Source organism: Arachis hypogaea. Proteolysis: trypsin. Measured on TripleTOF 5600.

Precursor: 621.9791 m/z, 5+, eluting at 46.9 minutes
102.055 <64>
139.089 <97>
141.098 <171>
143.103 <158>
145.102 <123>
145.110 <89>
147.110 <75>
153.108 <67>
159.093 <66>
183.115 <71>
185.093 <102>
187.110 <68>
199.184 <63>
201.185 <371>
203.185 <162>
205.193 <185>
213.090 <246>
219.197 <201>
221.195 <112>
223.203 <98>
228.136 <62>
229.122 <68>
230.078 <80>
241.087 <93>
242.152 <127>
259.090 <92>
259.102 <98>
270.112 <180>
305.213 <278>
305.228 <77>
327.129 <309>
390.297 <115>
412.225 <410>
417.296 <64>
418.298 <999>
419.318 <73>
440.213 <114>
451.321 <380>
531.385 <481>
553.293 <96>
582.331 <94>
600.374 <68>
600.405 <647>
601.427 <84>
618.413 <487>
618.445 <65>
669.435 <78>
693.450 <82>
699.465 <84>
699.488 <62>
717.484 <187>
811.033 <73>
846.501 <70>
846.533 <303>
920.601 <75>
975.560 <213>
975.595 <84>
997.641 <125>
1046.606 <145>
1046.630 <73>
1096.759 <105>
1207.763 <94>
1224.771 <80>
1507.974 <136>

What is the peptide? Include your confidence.
(+304.21)-LISVEEAPDGGLIGLLQVNK(+304.21)K(+304.21)
Conf.: 0.99
Next best: n/a

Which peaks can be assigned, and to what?
y1 451.32, y5 1224.77, y6++ 669.44, y8 1507.97, y9++ 811.03, b1 418.30, b2 531.39, b3 618.41, b4 717.48, b5 846.53, b6 975.56, b7 1046.61, y5-NH3 1207.76, b3-H2O 600.41, b4-H2O 699.47, a1 390.30, int SV 187.11, int QV 228.14, int DGG 230.08, int LQ 242.15, int PDGG 327.13, int PDGGL 440.21, imm(E) 102.06, intact tag 305.21